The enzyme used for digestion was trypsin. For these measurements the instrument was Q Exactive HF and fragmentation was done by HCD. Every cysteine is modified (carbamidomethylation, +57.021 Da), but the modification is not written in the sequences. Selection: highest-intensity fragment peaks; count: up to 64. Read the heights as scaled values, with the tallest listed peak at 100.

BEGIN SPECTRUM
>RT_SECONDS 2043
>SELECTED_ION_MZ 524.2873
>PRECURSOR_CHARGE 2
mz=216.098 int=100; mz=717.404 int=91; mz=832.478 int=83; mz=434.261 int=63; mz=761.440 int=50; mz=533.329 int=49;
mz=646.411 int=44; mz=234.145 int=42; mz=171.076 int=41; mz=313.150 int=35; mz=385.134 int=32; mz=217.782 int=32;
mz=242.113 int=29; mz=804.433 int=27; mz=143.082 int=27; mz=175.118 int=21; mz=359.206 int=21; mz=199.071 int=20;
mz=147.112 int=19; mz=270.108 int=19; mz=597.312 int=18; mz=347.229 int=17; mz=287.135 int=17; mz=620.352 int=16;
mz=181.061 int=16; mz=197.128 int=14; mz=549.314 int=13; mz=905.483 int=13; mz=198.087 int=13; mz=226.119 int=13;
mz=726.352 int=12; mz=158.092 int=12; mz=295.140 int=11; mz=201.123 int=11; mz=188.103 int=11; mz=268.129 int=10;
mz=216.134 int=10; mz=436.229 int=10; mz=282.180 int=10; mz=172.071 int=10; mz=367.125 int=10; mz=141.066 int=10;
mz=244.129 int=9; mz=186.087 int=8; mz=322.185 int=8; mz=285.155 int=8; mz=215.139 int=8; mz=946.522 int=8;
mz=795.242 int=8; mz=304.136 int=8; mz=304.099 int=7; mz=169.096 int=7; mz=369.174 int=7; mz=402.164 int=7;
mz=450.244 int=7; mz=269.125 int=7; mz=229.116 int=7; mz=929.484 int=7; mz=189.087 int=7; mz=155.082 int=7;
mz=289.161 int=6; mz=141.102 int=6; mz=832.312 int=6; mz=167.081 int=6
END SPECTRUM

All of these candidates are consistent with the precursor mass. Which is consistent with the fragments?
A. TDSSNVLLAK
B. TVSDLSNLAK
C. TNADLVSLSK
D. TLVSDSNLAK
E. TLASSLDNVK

Chosen: C (TNADLVSLSK). Matches among the b and y ions: 2 for A, 3 for B, 12 for C, 3 for D and 3 for E.

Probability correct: 99%
Peaks accounted for:
  147.11 y1
  158.09 NA-CO internal
  186.09 NA internal
  188.10 a2
  198.09 b2-H2O
  199.07 b2-NH3
  201.12 SL internal
  216.10 b2
  216.13 y2-H2O
  229.12 DL internal
  234.15 y2
  269.13 b3-H2O
  270.11 b3-NH3
  287.14 b3
  347.23 y3
  385.13 b4-NH3
  402.16 b4
  434.26 y4
  533.33 y5
  646.41 y6
  761.44 y7
  832.48 y8
  946.52 y9